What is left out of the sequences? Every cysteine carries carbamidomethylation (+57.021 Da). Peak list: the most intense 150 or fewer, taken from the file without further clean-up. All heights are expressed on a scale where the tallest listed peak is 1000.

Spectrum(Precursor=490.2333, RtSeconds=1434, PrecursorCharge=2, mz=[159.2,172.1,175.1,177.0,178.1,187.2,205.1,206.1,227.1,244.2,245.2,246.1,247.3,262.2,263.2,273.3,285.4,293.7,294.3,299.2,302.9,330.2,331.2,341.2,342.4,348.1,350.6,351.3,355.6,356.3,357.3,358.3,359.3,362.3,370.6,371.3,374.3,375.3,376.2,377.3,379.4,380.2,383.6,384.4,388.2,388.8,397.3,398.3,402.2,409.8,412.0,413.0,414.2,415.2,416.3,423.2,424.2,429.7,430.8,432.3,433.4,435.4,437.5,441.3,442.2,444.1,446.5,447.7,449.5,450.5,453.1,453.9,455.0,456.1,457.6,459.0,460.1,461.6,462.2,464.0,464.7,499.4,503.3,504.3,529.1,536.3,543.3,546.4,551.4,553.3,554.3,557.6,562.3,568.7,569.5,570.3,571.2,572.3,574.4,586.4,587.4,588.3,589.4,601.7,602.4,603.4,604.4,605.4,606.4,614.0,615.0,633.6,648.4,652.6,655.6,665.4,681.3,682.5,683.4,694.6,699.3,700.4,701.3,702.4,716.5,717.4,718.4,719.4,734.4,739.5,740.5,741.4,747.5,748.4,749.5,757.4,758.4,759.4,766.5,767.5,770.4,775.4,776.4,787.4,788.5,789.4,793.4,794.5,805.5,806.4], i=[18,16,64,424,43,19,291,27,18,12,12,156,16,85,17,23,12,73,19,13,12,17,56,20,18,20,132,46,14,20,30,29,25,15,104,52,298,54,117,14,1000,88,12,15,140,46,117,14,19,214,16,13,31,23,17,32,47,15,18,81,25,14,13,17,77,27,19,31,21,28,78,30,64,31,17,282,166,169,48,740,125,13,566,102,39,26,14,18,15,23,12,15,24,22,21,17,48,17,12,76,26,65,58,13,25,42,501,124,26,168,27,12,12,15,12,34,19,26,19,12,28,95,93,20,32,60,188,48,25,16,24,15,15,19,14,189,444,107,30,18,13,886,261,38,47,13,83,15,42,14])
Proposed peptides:
- GFGNTEQAR: 99%
Bond coverage: 7 of 8
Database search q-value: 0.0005
Explained peaks: [(175.1, "y1"), (246.1, "y2"), (374.3, "y3"), (503.3, "y4"), (604.4, "y5"), (718.4, "y6"), (775.4, "y7"), (388.2, "y7^2"), (205.1, "b2"), (262.2, "b3"), (376.2, "b4"), (734.4, "b7"), (586.4, "y5-18"), (700.4, "y6-18"), (757.4, "y7-18"), (758.4, "y7-17"), (379.4, "y7-18^2"), (588.3, "b6-18"), (717.4, "b7-17"), (787.4, "b8-18"), (788.5, "b8-17"), (177.0, "a2"), (375.3, "y3+i"), (377.3, "b4+i"), (504.3, "y4+i"), (587.4, "y5-18+i"), (605.4, "y5+i"), (719.4, "y6+i"), (759.4, "y7-17+i"), (776.4, "y7+i"), (789.4, "b8-17+i")]

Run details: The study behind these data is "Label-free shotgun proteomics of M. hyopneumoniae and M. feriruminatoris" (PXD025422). Species in the dataset: Mesomycoplasma hyopneumoniae 232 and Mycoplasma feriruminatoris. Sample conditions: strain: 232; material: cells; medium: Hayflick medium without glucose with 0.5% sodium pyruvate; time: 48 h growth. Proteolytic enzyme: trypsin. Spectra from LTQ Orbitrap Velos, fragmentation method CID. Fragment m/z values are accurate only to about 0.5.